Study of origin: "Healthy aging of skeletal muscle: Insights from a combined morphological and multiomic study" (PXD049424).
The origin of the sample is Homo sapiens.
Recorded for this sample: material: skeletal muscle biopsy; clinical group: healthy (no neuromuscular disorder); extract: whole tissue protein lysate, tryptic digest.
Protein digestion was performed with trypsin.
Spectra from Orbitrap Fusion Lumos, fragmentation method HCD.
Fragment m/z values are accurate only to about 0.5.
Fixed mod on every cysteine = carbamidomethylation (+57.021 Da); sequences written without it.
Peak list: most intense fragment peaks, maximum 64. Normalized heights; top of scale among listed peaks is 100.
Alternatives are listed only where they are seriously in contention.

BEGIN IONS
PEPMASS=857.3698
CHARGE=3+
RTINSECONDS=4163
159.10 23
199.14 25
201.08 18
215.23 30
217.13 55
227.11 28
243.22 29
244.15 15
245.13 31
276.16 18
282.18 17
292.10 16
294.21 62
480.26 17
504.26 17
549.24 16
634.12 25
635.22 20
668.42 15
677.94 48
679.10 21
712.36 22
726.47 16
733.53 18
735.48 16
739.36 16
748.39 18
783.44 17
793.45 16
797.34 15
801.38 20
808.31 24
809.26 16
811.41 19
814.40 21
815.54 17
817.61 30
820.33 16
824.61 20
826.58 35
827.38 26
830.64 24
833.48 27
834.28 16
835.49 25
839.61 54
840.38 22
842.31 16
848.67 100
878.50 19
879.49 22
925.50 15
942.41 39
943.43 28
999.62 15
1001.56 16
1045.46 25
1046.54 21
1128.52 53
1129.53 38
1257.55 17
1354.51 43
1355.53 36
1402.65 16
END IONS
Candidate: MIMSGNYQFGSPEWDDYSDTVK, almost certain, 99%
Modified residues: none
Chemical formula: C113H160N26O39S2
Calculated mass: 2569.0777 Da
Bonds covered: 9 of 21
Protein's organism: Homo sapiens
Measured neutral mass: 2569.088 Da
Peak labels:
imm(W): 159.10
a2: 217.13
b2-18: 227.11
b2: 245.13
y5: 549.24
y11^2: 677.94
y6: 712.36
b7: 797.34
y7: 827.38
y15-18^2: 878.50
y8: 942.41
y8 isotope: 943.43
y9: 1128.52
y10: 1257.55
y11: 1354.51
y11 isotope: 1355.53